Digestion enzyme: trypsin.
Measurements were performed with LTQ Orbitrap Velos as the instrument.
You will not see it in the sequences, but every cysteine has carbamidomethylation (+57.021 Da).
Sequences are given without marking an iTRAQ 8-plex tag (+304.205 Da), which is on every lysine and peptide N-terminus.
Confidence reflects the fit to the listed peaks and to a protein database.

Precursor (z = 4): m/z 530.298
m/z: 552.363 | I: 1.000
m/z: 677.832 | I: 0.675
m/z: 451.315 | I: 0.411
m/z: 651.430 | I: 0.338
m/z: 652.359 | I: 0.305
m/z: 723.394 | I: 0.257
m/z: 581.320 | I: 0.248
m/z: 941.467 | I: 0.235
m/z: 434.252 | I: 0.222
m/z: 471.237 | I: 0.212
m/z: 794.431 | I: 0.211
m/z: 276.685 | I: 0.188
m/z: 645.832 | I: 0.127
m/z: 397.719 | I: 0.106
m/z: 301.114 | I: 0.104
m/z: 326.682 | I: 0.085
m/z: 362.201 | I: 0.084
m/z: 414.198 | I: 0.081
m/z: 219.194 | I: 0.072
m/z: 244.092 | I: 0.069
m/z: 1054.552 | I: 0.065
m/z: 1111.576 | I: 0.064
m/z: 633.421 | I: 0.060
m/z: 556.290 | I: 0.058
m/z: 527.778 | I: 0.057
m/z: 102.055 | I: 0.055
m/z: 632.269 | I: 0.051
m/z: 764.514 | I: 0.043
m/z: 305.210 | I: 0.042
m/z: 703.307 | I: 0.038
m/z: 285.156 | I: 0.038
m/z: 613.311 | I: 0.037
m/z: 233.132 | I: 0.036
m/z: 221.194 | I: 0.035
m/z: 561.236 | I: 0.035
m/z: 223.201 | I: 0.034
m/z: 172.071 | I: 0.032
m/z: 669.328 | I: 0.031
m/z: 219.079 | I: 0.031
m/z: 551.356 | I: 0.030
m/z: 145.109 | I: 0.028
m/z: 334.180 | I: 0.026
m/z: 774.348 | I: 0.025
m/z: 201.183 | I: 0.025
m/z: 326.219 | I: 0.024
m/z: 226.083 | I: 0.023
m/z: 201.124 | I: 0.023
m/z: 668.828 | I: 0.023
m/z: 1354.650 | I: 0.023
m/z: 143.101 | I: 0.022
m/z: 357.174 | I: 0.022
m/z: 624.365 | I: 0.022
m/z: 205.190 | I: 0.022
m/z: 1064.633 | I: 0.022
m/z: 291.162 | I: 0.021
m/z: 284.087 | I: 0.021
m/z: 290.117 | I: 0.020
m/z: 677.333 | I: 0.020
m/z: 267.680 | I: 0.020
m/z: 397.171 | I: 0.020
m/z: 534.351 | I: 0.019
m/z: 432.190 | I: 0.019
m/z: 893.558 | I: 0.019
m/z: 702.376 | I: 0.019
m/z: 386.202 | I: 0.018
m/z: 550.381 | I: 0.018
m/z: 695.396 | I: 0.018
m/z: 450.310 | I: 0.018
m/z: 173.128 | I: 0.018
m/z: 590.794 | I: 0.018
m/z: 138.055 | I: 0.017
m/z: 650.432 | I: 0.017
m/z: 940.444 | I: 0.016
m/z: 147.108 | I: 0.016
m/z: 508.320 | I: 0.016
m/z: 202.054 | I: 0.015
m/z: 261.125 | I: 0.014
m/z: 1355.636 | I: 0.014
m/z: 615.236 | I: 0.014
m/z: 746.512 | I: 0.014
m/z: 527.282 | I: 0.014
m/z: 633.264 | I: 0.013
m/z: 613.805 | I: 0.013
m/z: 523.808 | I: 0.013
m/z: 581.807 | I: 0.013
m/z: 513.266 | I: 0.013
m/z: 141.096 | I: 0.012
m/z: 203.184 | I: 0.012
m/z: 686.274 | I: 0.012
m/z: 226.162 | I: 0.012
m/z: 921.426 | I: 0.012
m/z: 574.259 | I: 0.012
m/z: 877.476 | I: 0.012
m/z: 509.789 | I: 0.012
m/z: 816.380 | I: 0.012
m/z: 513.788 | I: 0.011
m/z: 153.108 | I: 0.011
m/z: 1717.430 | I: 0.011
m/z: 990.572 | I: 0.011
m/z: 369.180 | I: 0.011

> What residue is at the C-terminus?
Lysine, i.e. K.

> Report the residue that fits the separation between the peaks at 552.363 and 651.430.
The difference is 99.067, which corresponds to valine (V), residue mass 99.068.

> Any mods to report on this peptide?
Yes, as follows: oxidation on M6.

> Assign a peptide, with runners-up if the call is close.
EFAAAM[Oxidation]LGNELVTK, probability 99%

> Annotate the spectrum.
{"102.055": "imm E", "172.071": "int. GN", "173.128": "int. VT-CO", "201.124": "int. VT", "219.079": "int. AM[Oxidation]", "226.083": "int. NE-H2O", "226.162": "y1 2+", "233.132": "int. M[Oxidation]L-CO", "244.092": "int. NE", "261.125": "int. M[Oxidation]L", "267.680": "y2-H2O 2+", "276.685": "y2 2+", "285.156": "int. LGN", "290.117": "int. AAM[Oxidation]", "301.114": "int. GNE", "305.210": "intact tag", "326.219": "y3 2+", "357.174": "int. NEL", "414.198": "int. LGNE", "432.190": "int. M[Oxidation]LGN", "434.252": "b1", "451.315": "y1", "523.808": "y7-H2O 2+", "534.351": "y2-H2O", "552.363": "y2", "581.320": "b2", "624.365": "a3", "633.421": "y3-H2O", "651.430": "y3", "652.359": "b3", "695.396": "a4", "723.394": "b4", "746.512": "y4-H2O", "764.514": "y4", "794.431": "b5", "893.558": "y5", "941.467": "b6", "990.572": "y6-NH3", "1054.552": "b7", "1111.576": "b8", "1354.650": "b10"}